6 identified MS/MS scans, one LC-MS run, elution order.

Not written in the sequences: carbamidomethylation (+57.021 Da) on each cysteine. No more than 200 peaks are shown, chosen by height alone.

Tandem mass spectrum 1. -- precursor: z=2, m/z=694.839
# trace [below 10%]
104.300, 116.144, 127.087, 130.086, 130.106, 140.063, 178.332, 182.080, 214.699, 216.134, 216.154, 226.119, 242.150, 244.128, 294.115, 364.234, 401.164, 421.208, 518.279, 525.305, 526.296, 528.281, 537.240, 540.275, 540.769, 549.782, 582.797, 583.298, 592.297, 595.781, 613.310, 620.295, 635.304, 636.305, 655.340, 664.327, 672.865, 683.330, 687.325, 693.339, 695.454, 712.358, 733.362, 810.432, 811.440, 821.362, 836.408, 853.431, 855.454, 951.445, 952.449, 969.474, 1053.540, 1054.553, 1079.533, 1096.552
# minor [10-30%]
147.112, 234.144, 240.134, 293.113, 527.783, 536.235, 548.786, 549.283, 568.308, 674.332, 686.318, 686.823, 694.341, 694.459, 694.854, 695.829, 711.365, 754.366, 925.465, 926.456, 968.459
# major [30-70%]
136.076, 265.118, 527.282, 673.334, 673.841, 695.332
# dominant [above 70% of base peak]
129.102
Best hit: YEKDVADYK[+43.0058]SK, probability 99%
Chemical formula: C61H93N15O22 | Calculated monoisotopic mass: 1387.6620 Da | Share of listed intensity explained: 49% | From protein: High mobility group protein B3 (HMGB3, O15347) | Stretches of unproven order: Y8-K9
Fragment ions:
129.10	y_1-H2O
130.09	y_1-NH3
130.11	y_1-H2O M+1
136.08	imm Y
147.11	y_1
216.13	y_2-H2O
234.14	y_2
244.13	int(KD)
265.12	a_2
293.11	b_2
294.12	b_2 M+1
401.16	int(DVAD)
421.21	b_3
536.24	b_4
537.24	b_4 M+1
540.28	y_9-NH3²⁺
548.79	y_9²⁺
568.31	y_4
613.31	y_10²⁺
635.30	b_5
636.31	b_5 M+1
683.33	y_5
686.32	parent-NH3²⁺
686.82	parent-NH3²⁺ M+1
687.33	parent-NH3²⁺ M+2
754.37	y_6
821.36	b_7
836.41	y_7-NH3
853.43	y_7
951.45	y_8-NH3
952.45	y_8-NH3 M+1
968.46	y_8
1079.53	y_9-NH3
1096.55	y_9

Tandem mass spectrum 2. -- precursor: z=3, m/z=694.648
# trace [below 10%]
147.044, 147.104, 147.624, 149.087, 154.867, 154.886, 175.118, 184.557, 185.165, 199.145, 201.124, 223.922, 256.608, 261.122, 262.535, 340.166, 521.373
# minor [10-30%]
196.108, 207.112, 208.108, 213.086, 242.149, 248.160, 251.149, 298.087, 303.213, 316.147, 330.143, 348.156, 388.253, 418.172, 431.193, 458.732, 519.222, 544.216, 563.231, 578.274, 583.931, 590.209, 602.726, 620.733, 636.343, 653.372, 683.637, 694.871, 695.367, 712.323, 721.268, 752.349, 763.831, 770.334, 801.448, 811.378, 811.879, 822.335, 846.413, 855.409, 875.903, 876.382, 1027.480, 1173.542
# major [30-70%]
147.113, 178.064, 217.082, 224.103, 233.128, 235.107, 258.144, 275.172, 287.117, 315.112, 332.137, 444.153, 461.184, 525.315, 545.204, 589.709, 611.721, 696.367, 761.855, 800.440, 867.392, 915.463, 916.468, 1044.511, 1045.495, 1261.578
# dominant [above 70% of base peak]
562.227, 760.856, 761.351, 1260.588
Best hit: [+43.0058]-CKETPYSEEDFQHLQK, probability 99%
Chemical formula: C89H132N24O32S | Calculated monoisotopic mass: 2080.9160 Da | Share of listed intensity explained: 64% | From protein: Protein MIS12 homolog (MIS12, Q9H081) | Stretches of unproven order: C1-K2
Fragment ions:
147.11	y_1
217.08	int(SE)
233.13	int(PY-CO)
242.15	int(LQ)
251.15	int(HL)
258.14	y_2-NH3
261.12	int(PY)
275.17	y_2
315.11	b_2-NH3
330.14	b_5²⁺
332.14	b_2
348.16	int(PYS)
388.25	y_3
444.15	b_3-NH3
461.18	b_3
525.32	y_4
544.22	b_4-H2O
545.20	b_4-NH3
562.23	b_4
563.23	b_4 M+1
578.27	y_9-H2O²⁺
636.34	y_5-NH3
653.37	y_5
712.32	y_11²⁺
721.27	int(PYSEED)
752.35	y_12-NH3²⁺
760.86	y_12²⁺
761.35	y_12²⁺ M+1
761.86	y_12²⁺ M+2
800.44	y_6
801.45	y_6 M+1
811.38	y_13²⁺
811.88	y_13²⁺ M+1
822.34	b_6
867.39	y_14-NH3²⁺
875.90	y_14²⁺
915.46	y_7
916.47	y_7 M+1
1027.48	y_8-NH3
1044.51	y_8
1173.54	y_9
1260.59	y_10

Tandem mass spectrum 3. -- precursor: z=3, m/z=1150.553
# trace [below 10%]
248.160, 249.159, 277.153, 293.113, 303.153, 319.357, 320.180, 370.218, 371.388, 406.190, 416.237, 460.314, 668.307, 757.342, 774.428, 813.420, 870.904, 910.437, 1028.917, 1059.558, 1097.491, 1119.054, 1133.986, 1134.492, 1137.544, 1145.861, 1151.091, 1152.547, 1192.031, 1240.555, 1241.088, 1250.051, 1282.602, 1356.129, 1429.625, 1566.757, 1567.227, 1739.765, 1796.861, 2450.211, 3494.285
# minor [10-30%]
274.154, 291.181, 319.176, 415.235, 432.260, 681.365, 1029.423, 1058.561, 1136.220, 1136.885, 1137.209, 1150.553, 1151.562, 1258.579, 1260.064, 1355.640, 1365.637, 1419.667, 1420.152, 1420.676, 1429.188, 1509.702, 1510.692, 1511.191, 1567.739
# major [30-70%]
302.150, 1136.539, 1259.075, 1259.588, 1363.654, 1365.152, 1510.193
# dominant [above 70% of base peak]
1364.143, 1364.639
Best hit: [+43.0058]-KFLYEPLPVESHLDHCMHDHFNAEIVTK, probability 90%
Chemical formula: C155H229N41O45S2 | Calculated monoisotopic mass: 3448.6333 Da | Share of listed intensity explained: 41% | From protein: U5 small nuclear ribonucleoprotein 200 kDa helicase (SNRNP200, O75643) | Stretches of unproven order: K1-F2, Y4-E5, P6-L7, P8-D19, H20-F21, N22-E24, I25-V26, T27-K28
Fragment ions:
248.16	y_2
249.16	int(LY-CO)
277.15	int(LY)
291.18	a_2
293.11	int(YE)
302.15	b_2-NH3
303.15	b_2-NH3 M+1
319.18	b_2
320.18	b_2 M+1
415.24	b_3-NH3
416.24	b_3-NH3 M+1
432.26	b_3
460.31	y_4
774.43	y_7
1058.56	y_9
1059.56	y_9 M+1
1150.55	parent³⁺
1250.05	y_21-NH3²⁺
1258.58	y_21²⁺
1259.08	y_21²⁺ M+1
1259.59	y_21²⁺ M+2
1363.65	y_23²⁺
1419.67	y_24-NH3²⁺
1509.70	y_25²⁺
1510.19	y_25²⁺ M+1
1510.69	y_25²⁺ M+2
1511.19	y_25²⁺ M+3

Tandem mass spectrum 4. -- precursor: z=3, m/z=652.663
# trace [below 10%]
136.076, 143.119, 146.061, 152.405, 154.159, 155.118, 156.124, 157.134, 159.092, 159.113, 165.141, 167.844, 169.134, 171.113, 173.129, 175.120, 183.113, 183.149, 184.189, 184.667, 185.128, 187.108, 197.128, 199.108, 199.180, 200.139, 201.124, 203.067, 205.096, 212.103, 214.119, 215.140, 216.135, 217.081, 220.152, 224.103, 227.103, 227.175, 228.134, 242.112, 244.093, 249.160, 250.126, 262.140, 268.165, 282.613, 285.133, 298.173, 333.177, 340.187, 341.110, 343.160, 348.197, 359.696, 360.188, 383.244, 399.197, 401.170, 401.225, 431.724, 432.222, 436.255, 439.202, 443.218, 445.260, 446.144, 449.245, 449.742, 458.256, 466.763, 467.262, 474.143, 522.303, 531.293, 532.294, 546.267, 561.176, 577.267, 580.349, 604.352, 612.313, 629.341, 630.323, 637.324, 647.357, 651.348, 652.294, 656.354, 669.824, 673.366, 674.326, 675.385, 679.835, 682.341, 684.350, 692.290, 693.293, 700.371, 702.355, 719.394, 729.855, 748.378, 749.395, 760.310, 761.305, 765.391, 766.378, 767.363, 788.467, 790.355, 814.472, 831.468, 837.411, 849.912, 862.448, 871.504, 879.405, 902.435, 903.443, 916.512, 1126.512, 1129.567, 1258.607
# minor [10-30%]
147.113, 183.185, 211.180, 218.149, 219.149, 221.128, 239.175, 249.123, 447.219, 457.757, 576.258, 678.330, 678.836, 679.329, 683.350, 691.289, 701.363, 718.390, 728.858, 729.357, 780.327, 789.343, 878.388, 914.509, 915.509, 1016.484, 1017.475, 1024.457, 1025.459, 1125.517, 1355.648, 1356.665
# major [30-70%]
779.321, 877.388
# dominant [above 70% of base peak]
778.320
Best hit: [+43.0058]-FGTKGLAITFVSDENDAK, probability 99%
Chemical formula: C86H134N22O30 | Calculated monoisotopic mass: 1954.9636 Da | Share of listed intensity explained: 52% | Stretches of unproven order: F1-L6
Fragment ions:
143.12	int(GL-CO)
147.11	y_1
157.13	int(LA-CO)
159.11	int(VS-CO)
171.11	int(GL)
185.13	int(LA)
187.11	int(VS)
197.13	int(IT-H2O)
200.14	y_2-H2O
201.12	y_2-NH3
203.07	int(SD)
215.14	int(IT)
218.15	y_2
221.13	int(TF-CO)
244.09	int(EN)
249.12	int(TF)
250.13	int(TF) M+1
333.18	y_3
359.70	b_7²⁺
439.20	y_8²⁺
447.22	y_4
457.76	b_9-H2O²⁺
458.26	b_9-H2O²⁺ M+1
466.76	b_9²⁺
467.26	b_9²⁺ M+1
474.14	int(DEND)
531.29	b_10-H2O²⁺
576.26	y_5
577.27	y_5 M+1
629.34	b_6-H2O
630.32	b_6-NH3
647.36	b_6
682.34	b_13-NH3²⁺
691.29	y_6
692.29	y_6 M+1
693.29	y_6 M+2
700.37	b_7-H2O
701.36	b_7-NH3
718.39	b_7
719.39	b_7 M+1
760.31	y_7-H2O
778.32	y_7
779.32	y_7 M+1
780.33	y_7 M+2
831.47	b_8
877.39	y_8
878.39	y_8 M+1
914.51	b_9-H2O
915.51	b_9-H2O M+1
916.51	b_9-H2O M+2
1024.46	y_9
1025.46	y_9 M+1
1125.52	y_10
1126.51	y_10 M+1

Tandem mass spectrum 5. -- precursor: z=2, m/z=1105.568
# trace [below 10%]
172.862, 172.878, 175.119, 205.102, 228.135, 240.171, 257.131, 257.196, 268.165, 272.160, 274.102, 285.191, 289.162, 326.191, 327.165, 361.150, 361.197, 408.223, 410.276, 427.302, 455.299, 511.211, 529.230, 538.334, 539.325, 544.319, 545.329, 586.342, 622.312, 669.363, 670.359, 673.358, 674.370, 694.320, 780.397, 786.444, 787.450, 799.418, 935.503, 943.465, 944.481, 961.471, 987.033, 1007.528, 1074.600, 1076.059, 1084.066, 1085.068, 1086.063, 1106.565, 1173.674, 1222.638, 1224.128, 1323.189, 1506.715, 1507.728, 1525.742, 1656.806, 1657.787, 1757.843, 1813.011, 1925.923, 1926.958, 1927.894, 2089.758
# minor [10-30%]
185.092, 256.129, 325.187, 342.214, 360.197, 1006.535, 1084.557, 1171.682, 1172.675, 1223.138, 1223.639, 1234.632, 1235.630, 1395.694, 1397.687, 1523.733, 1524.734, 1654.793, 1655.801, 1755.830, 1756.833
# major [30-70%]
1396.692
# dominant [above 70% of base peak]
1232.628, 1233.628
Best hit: [+43.0058]-KLGLTMQYPEGYLEALANR, probability 99%
Chemical formula: C98H156N26O30S | Calculated monoisotopic mass: 2209.1201 Da | Share of listed intensity explained: 69% | From protein: E3 ubiquitin-protein ligase UHRF1 (UHRF1, Q96T88) | Stretches of unproven order: K1-L2, P9-E10, G11-Y12, A15-L16
Fragment ions:
175.12	y_1
257.20	a_2
268.17	b_2-NH3
272.16	int(GLT)
285.19	b_2
289.16	y_2
325.19	b_3-NH3
326.19	b_3-NH3 M+1
342.21	b_3
360.20	y_3
361.15	int(TMQ)
361.20	y_3 M+1
427.30	a_4
455.30	b_4
538.33	b_5-H2O
539.33	b_5-NH3
544.32	y_5
622.31	b_11-H2O²⁺
669.36	b_6-H2O
673.36	y_6
786.44	y_7
787.45	y_7 M+1
961.47	b_17²⁺
1006.54	y_9
1232.63	y_11
1233.63	y_11 M+1
1234.63	y_11 M+2
1235.63	y_11 M+3
1395.69	y_12
1396.69	y_12 M+1
1397.69	y_12 M+2
1506.72	y_13-NH3
1523.73	y_13
1524.73	y_13 M+1
1525.74	y_13 M+2
1654.79	y_14
1655.80	y_14 M+1
1656.81	y_14 M+2
1755.83	y_15
1756.83	y_15 M+1
1757.84	y_15 M+2
1925.92	y_17

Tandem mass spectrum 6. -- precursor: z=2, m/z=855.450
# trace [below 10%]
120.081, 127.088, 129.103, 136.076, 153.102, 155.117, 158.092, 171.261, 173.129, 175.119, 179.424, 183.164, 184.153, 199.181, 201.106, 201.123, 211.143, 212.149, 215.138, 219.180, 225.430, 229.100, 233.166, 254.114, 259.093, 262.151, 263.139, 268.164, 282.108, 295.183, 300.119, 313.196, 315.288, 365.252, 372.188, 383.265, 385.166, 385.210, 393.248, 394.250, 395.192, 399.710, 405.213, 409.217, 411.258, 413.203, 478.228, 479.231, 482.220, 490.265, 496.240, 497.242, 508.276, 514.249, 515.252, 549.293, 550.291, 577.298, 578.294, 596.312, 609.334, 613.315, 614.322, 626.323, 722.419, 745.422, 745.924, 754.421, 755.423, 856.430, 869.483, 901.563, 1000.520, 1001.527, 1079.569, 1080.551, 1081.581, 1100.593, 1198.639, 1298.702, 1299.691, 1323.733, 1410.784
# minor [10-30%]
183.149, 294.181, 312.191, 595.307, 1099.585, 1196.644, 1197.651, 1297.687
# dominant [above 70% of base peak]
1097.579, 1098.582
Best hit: N[+0.9840]SPLTVPMFLSLFSR, probability 99%
Chemical formula: C79H124N18O22S | Calculated monoisotopic mass: 1708.8858 Da | Share of listed intensity explained: 84% | From protein: Myb-binding protein 1A (MYBBP1A, Q9BQG0) | Stretches of unproven order: N1-S2, S11-L12
Fragment ions:
120.08	imm F
158.09	y_1-NH3
173.13	int(TV-CO)
175.12	y_1
183.15	int(PL-CO)
184.15	int(PL-CO) M+1
201.11	int(PM-CO)
201.12	int(TV)
211.14	int(PL)
212.15	int(PL) M+1
215.14	int(LT)
229.10	int(PM)
262.15	y_2
282.11	b_3-H2O
294.18	int(PLT-H2O)
295.18	int(PLT-H2O) M+1
300.12	b_3
312.19	int(PLT)
313.20	int(PLT) M+1
385.21	a_4
395.19	b_4-H2O
409.22	y_3
411.26	int(PLTV)
413.20	b_4
479.23	int(MFLS)
496.24	b_5-H2O
497.24	b_5-H2O M+1
514.25	b_5
515.25	b_5 M+1
549.29	y_9²⁺
595.31	b_6-H2O
596.31	b_6-H2O M+1
609.33	y_5
613.32	b_6
614.32	b_6 M+1
722.42	y_6
745.42	y_13-H2O²⁺
745.92	y_13-H2O²⁺ M+1
754.42	y_13²⁺
869.48	y_7
1000.52	y_8
1001.53	y_8 M+1
1079.57	y_9-H2O
1080.55	y_9-NH3
1097.58	y_9
1098.58	y_9 M+1
1099.59	y_9 M+2
1100.59	y_9 M+3
1196.64	y_10
1197.65	y_10 M+1
1297.69	y_11
1410.78	y_12

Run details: Material from Homo sapiens was analysed. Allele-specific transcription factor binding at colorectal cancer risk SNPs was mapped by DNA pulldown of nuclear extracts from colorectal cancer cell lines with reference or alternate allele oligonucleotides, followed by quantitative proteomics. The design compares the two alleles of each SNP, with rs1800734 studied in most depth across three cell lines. Digestion: trypsin. Frag. method: HCD.